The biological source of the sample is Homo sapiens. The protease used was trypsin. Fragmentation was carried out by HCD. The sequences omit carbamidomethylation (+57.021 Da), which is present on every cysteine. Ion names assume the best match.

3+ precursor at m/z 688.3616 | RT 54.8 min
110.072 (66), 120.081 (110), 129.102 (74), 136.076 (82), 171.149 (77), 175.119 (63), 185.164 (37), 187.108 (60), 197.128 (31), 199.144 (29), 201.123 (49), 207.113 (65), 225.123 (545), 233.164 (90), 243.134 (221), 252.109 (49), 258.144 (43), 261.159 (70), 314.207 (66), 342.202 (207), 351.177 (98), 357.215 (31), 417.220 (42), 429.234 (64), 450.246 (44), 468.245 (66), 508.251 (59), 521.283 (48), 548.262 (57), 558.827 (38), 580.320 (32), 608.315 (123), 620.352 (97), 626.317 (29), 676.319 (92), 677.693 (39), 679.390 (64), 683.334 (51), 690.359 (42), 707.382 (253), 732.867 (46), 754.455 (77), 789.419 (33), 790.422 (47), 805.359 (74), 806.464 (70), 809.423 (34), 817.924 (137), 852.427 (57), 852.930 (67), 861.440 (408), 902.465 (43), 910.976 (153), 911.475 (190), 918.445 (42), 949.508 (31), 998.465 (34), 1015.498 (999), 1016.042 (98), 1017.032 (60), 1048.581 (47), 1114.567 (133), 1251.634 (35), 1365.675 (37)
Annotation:
- 175.119: y1 +R
- 417.220: y3 +QN
- 548.262: y4 +M
- 676.319: y5 +Q
- 805.359: y6 +E
- 918.445: y7 +L
- 1015.498: y8 +P
- 508.251: y8^2
- 1114.567: y9 +V
- 1251.634: y10 +H
- 626.317: y10^2
- 1365.675: y11 +N
- 683.334: y11^2
- 732.867: y12^2 +V
- 789.419: y13^2 +L
- 817.924: y14^2 +G
- 861.440: y15^2 +S
- 910.976: y16^2 +V
- 243.134: b2 +[Acetyl]-TV
- 342.202: b3 +V
- 429.234: b4 +S
- 949.508: b9
- 1048.581: b10 +V
- 998.465: y8-NH3
- 852.427: y15-H2O^2
- 852.930: y15-NH3^2
- 902.465: y16-NH3^2
- 225.123: b2-H2O
- 468.245: b5-H2O
- 314.207: a3
- 171.149: internal VV-CO
- 187.108: internal VS
- 197.128: internal VP
- 199.144: internal VV
- 252.109: internal NH
- 258.144: internal SGL
- 351.177: internal VNH
- 357.215: internal VSGL
- 450.246: internal VNHV
- 110.072: imm. H
- 911.475: y16^2 13C
Putative IDs: {"[Acetyl]-TVVSGLVNHVPLEQMQNR": "confident, 99%"}
PTMs: acetylation on the N-terminus
Formula: C88H147N27O28S
Theoretical neutral mass: 2062.0630 Da
Mass error: +0.0 ppm
Explained intensity: 73%
Protein: Aminoacyl tRNA synthase complex-interacting multifunctional protein 1 (AIMP1, Q12904)
Precursor neutral mass: 2062.063 Da